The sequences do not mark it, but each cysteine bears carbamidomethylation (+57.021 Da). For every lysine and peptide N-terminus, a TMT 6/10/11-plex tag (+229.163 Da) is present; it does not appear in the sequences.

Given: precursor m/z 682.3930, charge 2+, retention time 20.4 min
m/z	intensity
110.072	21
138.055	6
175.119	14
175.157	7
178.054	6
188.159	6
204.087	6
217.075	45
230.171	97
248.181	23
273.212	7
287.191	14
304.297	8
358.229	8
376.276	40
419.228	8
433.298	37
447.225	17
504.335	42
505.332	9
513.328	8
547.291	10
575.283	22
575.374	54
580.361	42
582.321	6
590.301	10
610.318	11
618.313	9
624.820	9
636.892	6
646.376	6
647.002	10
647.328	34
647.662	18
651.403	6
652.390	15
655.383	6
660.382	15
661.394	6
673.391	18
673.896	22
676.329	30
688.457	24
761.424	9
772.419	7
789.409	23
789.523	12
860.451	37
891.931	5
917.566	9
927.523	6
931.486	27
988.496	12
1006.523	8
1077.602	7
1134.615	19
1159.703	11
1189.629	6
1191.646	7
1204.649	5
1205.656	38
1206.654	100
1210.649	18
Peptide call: GCQTIAAGK
ID confidence: confident, 99%
Modifications: only the fixed ones
Elemental formula: C52[13C]8H104N14[15N]2O17S
Calculated mass: 1362.7695 Da
Precursor error: +1.4 ppm
Share of listed intensity explained: 47%
Backbone bonds with an ion: 8 of 8
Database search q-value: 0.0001
Matched peaks:
  376.276 y1
  433.298 y2
  504.335 y3
  575.374 y4
  688.457 y5
  917.566 y7
  1077.602 y8
  287.191 b1
  447.225 b2
  575.283 b3
  676.329 b4
  789.409 b5
  860.451 b6
  931.486 b7
  988.496 b8
  419.228 a2
  547.291 a3
  761.424 a5
  673.391 parent-H2O++
  230.171 intact tag
  673.896 parent-H2O++ 13C

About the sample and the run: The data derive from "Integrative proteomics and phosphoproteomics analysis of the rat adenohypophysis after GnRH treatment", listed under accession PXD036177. Organism: Rattus norvegicus. Conditions of this sample: material: adenohypophysis; multiplexed conditions: negative control and GnRH (gonadorelin) treated. Digest: trypsin. Tandem mass spectra were obtained on Q Exactive HF by means of HCD fragmentation.